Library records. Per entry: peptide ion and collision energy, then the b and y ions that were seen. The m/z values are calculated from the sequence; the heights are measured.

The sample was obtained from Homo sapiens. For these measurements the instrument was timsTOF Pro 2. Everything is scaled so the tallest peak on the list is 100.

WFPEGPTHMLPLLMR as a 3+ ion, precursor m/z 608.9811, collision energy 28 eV
Peak: 746.394, Intensity: 100 <y13^2>
Peak: 306.159, Intensity: 90 <y2>
Peak: 633.346, Intensity: 63 <y11^2>
Peak: 629.380, Intensity: 52 <y5>
Peak: 604.836, Intensity: 47 <y10^2>
Peak: 505.786, Intensity: 43 <y8^2>
Peak: 742.464, Intensity: 37 <y6>
Peak: 334.155, Intensity: 32 <b2>
Peak: 1010.564, Intensity: 32 <y8>
Peak: 819.928, Intensity: 30 <y14^2>
Peak: 703.850, Intensity: 27 <b12^2>
Peak: 1196.556, Intensity: 27 <b10>
Peak: 873.505, Intensity: 24 <y7>
Peak: 542.239, Intensity: 23 <b9^2>
Peak: 1394.728, Intensity: 21 <y12>
Peak: 1111.611, Intensity: 12 <y9>
Peak: 532.328, Intensity: 11 <y4>

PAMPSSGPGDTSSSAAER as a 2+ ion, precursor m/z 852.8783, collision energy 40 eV
Peak: 1077.481, Intensity: 100 <y11>
Peak: 304.162, Intensity: 67 <y2>
Peak: 628.276, Intensity: 67 <b7>
Peak: 397.190, Intensity: 63 <b4>
Peak: 897.377, Intensity: 60 <b10>
Peak: 533.268, Intensity: 59 <y5>
Peak: 1134.502, Intensity: 49 <y12>
Peak: 808.380, Intensity: 40 <y8>
Peak: 1221.534, Intensity: 36 <y13>
Peak: 571.254, Intensity: 17 <b6>

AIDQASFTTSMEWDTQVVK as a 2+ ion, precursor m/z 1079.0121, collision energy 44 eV
Peak: 499.251, Intensity: 100 <b5>
Peak: 586.283, Intensity: 98 <b6>
Peak: 733.352, Intensity: 89 <b7>
Peak: 834.399, Intensity: 62 <b8>
Peak: 935.447, Intensity: 48 <b9>
Peak: 345.250, Intensity: 46 <y3>
Peak: 875.462, Intensity: 41 <y7>
Peak: 1571.741, Intensity: 41 <y13>
Peak: 1004.505, Intensity: 39 <y8>
Peak: 1323.625, Intensity: 39 <y11>
Peak: 428.214, Intensity: 21 <b4>
Peak: 689.383, Intensity: 21 <y6>
Peak: 574.356, Intensity: 20 <y5>
Peak: 1135.545, Intensity: 18 <y9>
Peak: 1222.577, Intensity: 18 <y10>

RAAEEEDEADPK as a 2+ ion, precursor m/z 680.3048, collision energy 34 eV
Peak: 244.166, Intensity: 100 <y2>
Peak: 1116.444, Intensity: 83 <b10>
Peak: 801.337, Intensity: 31 <b7>
Peak: 930.380, Intensity: 14 <b8>
Peak: 430.230, Intensity: 13 <y4>
Peak: 1001.417, Intensity: 9 <b9>
Peak: 557.268, Intensity: 7 <b5>
Peak: 559.272, Intensity: 6 <y5>
Peak: 686.310, Intensity: 6 <b6>
Peak: 428.225, Intensity: 5 <b4>
Peak: 932.384, Intensity: 4 <y8>
Peak: 674.299, Intensity: 4 <y6>
Peak: 803.342, Intensity: 4 <y7>
Peak: 359.193, Intensity: 3 <y3>
Peak: 1203.501, Intensity: 1 <y11>
Peak: 299.183, Intensity: 1 <b3>
Peak: 1061.427, Intensity: 1 <y9>
Peak: 1132.464, Intensity: 1 <y10>
Peak: 1213.497, Intensity: 1 <b11>

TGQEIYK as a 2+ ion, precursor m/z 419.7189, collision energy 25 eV
Peak: 310.176, Intensity: 100 <y2>
Peak: 737.383, Intensity: 62 <y6>
Peak: 423.260, Intensity: 30 <y3>
Peak: 552.303, Intensity: 27 <y4>
Peak: 692.325, Intensity: 27 <b6>
Peak: 287.135, Intensity: 24 <b3>
Peak: 416.178, Intensity: 22 <b4>
Peak: 680.361, Intensity: 10 <y5>